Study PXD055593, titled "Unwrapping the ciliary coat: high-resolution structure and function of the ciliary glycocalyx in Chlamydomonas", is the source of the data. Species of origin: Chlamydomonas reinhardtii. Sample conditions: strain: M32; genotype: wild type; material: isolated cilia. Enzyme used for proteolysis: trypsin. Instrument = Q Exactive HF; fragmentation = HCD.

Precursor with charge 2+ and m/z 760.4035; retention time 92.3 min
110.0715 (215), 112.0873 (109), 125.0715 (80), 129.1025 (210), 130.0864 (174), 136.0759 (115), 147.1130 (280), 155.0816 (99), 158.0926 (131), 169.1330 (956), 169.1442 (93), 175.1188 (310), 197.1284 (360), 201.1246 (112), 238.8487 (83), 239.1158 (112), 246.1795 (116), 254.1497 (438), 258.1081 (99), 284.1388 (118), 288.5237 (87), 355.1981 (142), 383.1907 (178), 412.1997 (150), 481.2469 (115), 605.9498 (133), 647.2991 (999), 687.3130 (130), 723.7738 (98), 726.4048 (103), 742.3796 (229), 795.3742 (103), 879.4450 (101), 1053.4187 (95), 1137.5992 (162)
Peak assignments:
147.1130  y1
246.1795  y2
726.4048  y6
1137.5992  y9
197.1284  b2
254.1497  b3
383.1907  b4
129.1025  y1-H2O
130.0864  y1-NH3
355.1981  y6-NH3 2+
169.1330  a2
284.1388  internal PW
110.0715  Imm-H
Candidate peptides:
- PVGEPWQHTLEVK (firm)
PTMs: none | Chemical formula: C70H106N18O20 | Monoisotopic mass: 1518.7831 Da | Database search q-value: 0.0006 | Organism: Chlamydomonas reinhardtii | Precursor neutral mass: 1518.792 Da